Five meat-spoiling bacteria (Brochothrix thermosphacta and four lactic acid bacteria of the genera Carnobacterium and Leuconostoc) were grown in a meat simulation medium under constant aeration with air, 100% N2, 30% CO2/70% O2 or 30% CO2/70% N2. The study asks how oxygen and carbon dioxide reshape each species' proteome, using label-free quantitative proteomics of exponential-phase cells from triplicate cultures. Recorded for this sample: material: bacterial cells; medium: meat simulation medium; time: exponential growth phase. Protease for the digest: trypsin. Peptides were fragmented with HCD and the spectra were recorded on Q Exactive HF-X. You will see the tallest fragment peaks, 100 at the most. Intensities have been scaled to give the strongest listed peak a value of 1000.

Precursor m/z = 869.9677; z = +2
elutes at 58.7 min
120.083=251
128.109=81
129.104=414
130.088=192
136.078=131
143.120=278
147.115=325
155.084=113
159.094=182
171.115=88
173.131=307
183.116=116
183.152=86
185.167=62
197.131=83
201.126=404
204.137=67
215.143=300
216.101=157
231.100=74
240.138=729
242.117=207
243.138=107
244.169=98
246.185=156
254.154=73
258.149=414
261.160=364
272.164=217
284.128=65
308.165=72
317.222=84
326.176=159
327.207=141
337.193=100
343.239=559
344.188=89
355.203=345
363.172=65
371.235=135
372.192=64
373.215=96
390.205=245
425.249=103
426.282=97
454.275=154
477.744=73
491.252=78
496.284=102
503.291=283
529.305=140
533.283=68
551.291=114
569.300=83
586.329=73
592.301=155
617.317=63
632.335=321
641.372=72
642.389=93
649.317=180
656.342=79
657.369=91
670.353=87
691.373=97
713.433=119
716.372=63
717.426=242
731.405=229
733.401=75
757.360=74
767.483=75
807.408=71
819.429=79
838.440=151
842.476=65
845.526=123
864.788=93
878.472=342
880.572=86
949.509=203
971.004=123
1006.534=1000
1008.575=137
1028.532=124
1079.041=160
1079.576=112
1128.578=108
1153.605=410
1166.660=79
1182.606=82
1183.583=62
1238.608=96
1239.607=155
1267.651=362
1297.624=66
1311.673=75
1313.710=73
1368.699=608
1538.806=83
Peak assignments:
* 120.083 = immonium F
* 129.104 = y1-H2O+
* 130.088 = y1-NH3+
* 143.120 = internal-GI-CO
* 147.115 = y1+
* 171.115 = internal-GI
* 173.131 = a2+
* 183.116 = b2-H2O+
* 197.131 = internal-IT-H2O
* 201.126 = b2+
* 204.137 = y2+
* 215.143 = internal-IT
* 216.101 = internal-TN
* 240.138 = b3-H2O+
* 243.138 = internal-EL
* 254.154 = internal-TGI-H2O
* 258.149 = b3+
* 261.160 = y3+
* 272.164 = internal-TGI
* 343.239 = a4+
* 363.172 = internal-TNF
* 371.235 = b4+
* 372.192 = y4-H2O+
* 373.215 = internal-TGIT
* 390.205 = y4+
* 454.275 = b5-H2O+
* 503.291 = y5+
* 569.300 = b6-NH3+
* 586.329 = b6+
* 632.335 = y6+
* 716.372 = b7-NH3+
* 731.405 = y7+
* 733.401 = b7+
* 878.472 = y8+
* 949.509 = y9+
* 1006.534 = y10+
* 1153.605 = y11+
* 1267.651 = y12+
* 1368.699 = y13+
* 1538.806 = y15+
Ranked matches:
1. VTGITNFGAFVELEGGK (confident, 99%)
Modifications: none
Precursor mass error: +15.6 ppm
Cleavages seen: 15 of 16
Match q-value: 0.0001
Source protein: Putative RNA degradation protein (BTBSAS_60010, A0A1D2JZ21)
Protein positions: 13-29
Measured neutral mass: 1737.921 Da